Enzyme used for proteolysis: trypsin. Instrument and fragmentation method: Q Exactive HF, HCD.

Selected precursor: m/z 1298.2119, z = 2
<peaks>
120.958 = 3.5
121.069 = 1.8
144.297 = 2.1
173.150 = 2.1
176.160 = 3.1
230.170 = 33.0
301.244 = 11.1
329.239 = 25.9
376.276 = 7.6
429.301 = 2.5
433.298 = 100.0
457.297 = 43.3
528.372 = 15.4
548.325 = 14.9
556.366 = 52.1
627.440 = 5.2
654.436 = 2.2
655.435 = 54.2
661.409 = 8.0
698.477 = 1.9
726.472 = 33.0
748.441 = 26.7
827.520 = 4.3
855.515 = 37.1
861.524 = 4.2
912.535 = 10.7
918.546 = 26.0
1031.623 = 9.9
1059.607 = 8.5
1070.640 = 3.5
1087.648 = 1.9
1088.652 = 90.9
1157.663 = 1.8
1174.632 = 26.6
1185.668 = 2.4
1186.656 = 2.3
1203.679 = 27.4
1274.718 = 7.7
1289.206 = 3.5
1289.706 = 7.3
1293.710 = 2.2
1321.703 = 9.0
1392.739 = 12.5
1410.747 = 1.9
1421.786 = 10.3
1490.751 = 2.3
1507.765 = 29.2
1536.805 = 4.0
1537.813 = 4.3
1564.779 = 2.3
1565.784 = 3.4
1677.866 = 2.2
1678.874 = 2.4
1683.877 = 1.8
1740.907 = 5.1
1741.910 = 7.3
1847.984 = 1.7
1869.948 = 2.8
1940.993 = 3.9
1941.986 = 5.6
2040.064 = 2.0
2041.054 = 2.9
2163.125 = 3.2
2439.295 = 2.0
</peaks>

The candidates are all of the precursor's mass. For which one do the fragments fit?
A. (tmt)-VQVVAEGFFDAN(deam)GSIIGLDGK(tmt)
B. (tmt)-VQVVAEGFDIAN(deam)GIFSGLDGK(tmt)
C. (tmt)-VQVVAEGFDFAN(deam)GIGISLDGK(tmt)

C fits best.

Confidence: 99%
Peak assignments: 433.298: y2 | 1088.652: y9 | 655.435: b4 | 556.366: b3 | 457.297: b2 | 855.515: b6 | 230.170: cleaved tag | 726.472: b5 | 1507.765: b12 | 1203.679: y10 | 748.441: y5 | 1174.632: b9 | 918.546: y7 | 329.239: b1 | 528.372: a3 | 548.325: y3 | 1392.739: b11 | 301.244: a1 | 912.535: b7 | 1421.786: y12 | 1031.623: y8 | 1321.703: b10 | 1059.607: b8 | 661.409: y4 | 1274.718: y11 | 376.276: y1 | 1289.706: prec-NH3^2+ | 1741.910: y15 M+1 | 1941.986: y17 M+1 | 627.440: a4 | 1740.907: y15 | 827.520: a6 | 1537.813: y13 M+1 | 861.524: y6 | 1536.805: y13 | 1940.993: y17 | 1289.206: prec-H2O^2+ | 1070.640: y9-H2O | 1565.784: b13 M+1 | 2163.125: b19 | 2041.054: y18 M+1 | 1869.948: y16 | 429.301: a2 | 1185.668: y10-H2O | 1678.874: b14 M+1 | 1564.779: b13 | 1186.656: y10-NH3 | 1490.751: b12-NH3 | 1293.710: a10 | 1677.866: b14 | 2040.064: y18 | 698.477: a5 | 1683.877: y14 | 1847.984: b16